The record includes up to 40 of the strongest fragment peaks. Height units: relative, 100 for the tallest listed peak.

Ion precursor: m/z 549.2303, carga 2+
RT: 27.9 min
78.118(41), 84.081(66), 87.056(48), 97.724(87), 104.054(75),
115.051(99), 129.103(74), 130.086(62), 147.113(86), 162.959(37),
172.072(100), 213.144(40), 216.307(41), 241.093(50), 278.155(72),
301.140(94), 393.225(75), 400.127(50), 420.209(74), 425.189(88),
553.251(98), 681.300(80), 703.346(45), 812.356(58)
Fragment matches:
  84.081 imm. K-NH3
  87.056 a(2)
  104.054 imm. M
  115.051 b(2)
  129.103 y(1)-H2O
  130.086 y(1)-NH3
  147.113 y(1)
  172.072 b(3)
  278.155 y(2)
  400.127 b(5)-NH3
  425.189 y(3)
  553.251 y(4)
  681.300 y(5)
  812.356 y(6)
Best candidate: GGGNMQQM[Oxidation]MK - 0.70; GGGNMQQMM[Oxidation]K - 0.25
Positional isomers that this scan does not fully resolve.
Species: Staphylococcus aureus; Observed mass: 1096.446 Da

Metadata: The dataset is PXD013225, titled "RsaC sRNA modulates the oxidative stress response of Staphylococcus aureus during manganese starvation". Sample species: Staphylococcus aureus. Conditions of this sample: material: cytoplasmic proteins; method: label-free nanoLC-MS/MS. Enzymatic digestion was performed using trypsin.